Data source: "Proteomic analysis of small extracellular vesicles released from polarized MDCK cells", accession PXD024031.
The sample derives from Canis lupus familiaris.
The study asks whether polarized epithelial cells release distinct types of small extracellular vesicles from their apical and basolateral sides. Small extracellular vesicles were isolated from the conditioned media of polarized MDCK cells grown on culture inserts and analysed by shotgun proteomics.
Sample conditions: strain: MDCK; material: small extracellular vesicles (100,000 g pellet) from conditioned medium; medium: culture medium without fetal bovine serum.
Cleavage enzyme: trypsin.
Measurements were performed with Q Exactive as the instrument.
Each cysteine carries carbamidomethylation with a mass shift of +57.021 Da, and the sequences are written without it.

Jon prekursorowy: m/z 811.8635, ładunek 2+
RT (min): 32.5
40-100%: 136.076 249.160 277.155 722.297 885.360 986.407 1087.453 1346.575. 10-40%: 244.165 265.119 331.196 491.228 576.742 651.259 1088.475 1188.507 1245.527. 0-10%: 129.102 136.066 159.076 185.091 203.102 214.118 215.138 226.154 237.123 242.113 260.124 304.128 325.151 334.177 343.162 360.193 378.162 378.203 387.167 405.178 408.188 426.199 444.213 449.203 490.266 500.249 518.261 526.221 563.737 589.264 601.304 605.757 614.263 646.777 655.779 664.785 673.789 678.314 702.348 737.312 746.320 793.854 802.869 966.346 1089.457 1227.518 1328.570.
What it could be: {"LYTGTTTYACCSPK": "confident"}
PTMs: only the fixed ones | Calculated mass: 1621.7116 Da | Explained intensity: 86% | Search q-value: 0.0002 | Protein match: NPC1 like intracellular cholesterol transporter 1 (NPC1L1, A0A8C0TPF8) | Position in protein: 81-94 | Species: Canis lupus
Marked peaks:
129.10 y1-H2O
136.08 Imm-Y
159.08 TG internal
185.09 SP internal
203.10 TT internal
226.15 y2-H2O
237.12 YT-CO internal
242.11 TGT-H2O internal
244.17 y2
249.16 a2
260.12 TGT internal
265.12 YT internal
277.16 b2
331.20 y3
360.19 b3-H2O
378.20 b3
491.23 y4
518.26 b5-H2O
614.26 y11-H2O²⁺
651.26 y5
664.79 y12-H2O²⁺
673.79 y12²⁺
722.30 y6
746.32 y13-H2O²⁺
885.36 y7
986.41 y8
1087.45 y9
1188.51 y10
1227.52 y11-H2O
1245.53 y11
1328.57 y12-H2O
1346.58 y12